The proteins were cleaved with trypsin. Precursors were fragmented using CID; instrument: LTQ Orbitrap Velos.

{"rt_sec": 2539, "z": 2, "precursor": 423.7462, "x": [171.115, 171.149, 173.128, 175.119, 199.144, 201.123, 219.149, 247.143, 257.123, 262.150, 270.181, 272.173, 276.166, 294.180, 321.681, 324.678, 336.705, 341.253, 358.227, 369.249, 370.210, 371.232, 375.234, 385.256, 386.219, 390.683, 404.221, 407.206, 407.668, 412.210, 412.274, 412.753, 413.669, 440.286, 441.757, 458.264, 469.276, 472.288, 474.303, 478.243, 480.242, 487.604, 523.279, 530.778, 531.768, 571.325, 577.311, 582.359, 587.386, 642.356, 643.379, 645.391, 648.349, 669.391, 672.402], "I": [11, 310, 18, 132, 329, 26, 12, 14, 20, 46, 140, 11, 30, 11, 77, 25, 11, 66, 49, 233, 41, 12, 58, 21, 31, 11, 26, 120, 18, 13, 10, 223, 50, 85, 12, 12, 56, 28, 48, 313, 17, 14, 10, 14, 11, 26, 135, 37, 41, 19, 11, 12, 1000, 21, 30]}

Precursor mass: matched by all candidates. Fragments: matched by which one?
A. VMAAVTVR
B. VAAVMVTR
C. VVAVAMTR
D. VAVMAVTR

Answer: C
The counts of b and y ions that match are 3 for A, 5 for B, 12 for C and 7 for D.

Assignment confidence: 0.99
Interpreted peaks:
171.149,a2
175.119,y1
199.144,b2
270.181,b3
276.166,y2
324.678,y6++
341.253,a4
369.249,b4
407.206,y3
440.286,b5
478.243,y4
571.325,b6
577.311,y5
648.349,y6